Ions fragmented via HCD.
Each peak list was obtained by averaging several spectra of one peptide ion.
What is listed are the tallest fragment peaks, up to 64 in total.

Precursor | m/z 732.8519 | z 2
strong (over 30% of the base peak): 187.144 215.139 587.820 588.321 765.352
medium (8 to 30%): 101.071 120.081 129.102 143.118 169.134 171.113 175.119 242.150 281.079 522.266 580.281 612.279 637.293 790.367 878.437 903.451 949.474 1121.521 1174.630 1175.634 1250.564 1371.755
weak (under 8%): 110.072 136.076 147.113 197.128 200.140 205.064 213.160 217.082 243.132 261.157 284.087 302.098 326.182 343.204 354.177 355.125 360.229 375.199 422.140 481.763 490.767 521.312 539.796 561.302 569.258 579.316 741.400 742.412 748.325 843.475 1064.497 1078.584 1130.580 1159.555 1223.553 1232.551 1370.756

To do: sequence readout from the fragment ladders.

With m/z 732.8519 and charge 2+, the precursor has a neutral mass of 1463.689 Da.

From the C-terminus, the y series, with water plus one proton (19.018) as its origin:
y1 175.119: +156.101 = R
y3 375.199: +200.080 = a gap, perhaps A + E, or C + P
y4 522.266: +147.067 = F
y5 637.293: +115.027 = D
y6 765.352: +128.059 = Q
y7 878.437: +113.085 = L/I
y8 949.474: +71.037 = A
y9 1064.497: +115.023 = D
y10 1121.521: +57.024 = G
y11 1250.564: +129.043 = E
The last y ion falls 214.13 short of MH+, which corresponds to a gap, perhaps L/I + T

What the steps support is <214.13>EGDALQDF<200.080>R; they leave the rest open. L stands for leucine or isoleucine, which have the same mass.

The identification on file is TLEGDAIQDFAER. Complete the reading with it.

TL accounts for the 214.13 gap (calc. 214.132).
AE accounts for the 200.080 gap (calc. 200.080).
Peptide mass: 1463.689 Da (calculated).

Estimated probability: 0.99
Fragment annotation:
- 101.071: imm Q
- 120.081: imm F
- 175.119: y1
- 187.144: a2
- 197.128: b2-H2O
- 215.139: b2
- 242.150: internal-IQ
- 243.132: internal-LE
- 284.087: internal-EGD-H2O
- 302.098: internal-EGD
- 375.199: y3
- 522.266: y4
- 569.258: b6-H2O
- 637.293: y5
- 748.325: y6-NH3
- 765.352: y6
- 878.437: y7
- 949.474: y8
- 1064.497: y9
- 1121.521: y10
- 1232.551: y11-H2O
- 1250.564: y11